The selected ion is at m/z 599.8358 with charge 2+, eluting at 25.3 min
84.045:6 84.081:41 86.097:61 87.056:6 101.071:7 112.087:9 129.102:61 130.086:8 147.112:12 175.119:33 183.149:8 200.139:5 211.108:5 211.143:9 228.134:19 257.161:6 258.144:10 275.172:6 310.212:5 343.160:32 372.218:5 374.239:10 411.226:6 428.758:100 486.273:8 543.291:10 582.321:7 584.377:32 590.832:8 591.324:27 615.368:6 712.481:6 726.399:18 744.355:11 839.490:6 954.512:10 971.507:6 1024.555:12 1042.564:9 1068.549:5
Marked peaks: 175.119 is y1; 615.368 is y5; 372.218 is y6++; 428.758 is y7++; 486.273 is y8++; 543.291 is y9++; 228.134 is b2; 343.160 is b3; 1024.555 is b9; 726.399 is y6-NH3; 839.490 is y7-NH3; 954.512 is y8-NH3; 1068.549 is y9-NH3; 211.108 is b2-NH3; 200.139 is a2; 590.832 is precursor-H2O++; 591.324 is precursor-NH3++; 84.045 is imm Q-NH3; 86.097 is imm L/I; 87.056 is imm N; 101.071 is imm Q; 112.087 is imm R-NH3
Peptide: LNDLQGNLRR
ID confidence: high, 99%
Modifications: none | Elemental formula: C49H87N19O16 | Monoisotopic mass: 1197.6578 Da | Mass error: -0.6 ppm | Bonds covered: 6 of 9 | Observed mass: 1197.657 Da | Stretches of unproven order: G6-R9

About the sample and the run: Sample from Maribacter sp. MAR_2009_72. Sample details: strain: MAR_2009_72 (DSM 29384); material: cells; medium: HaHa_100V with 0.3 g/L casamino acids; treatment: galactose; dose: 2 g/L; time: harvest at OD600 0.25. enzyme=trypsin. Measured on Q Exactive HF (HCD).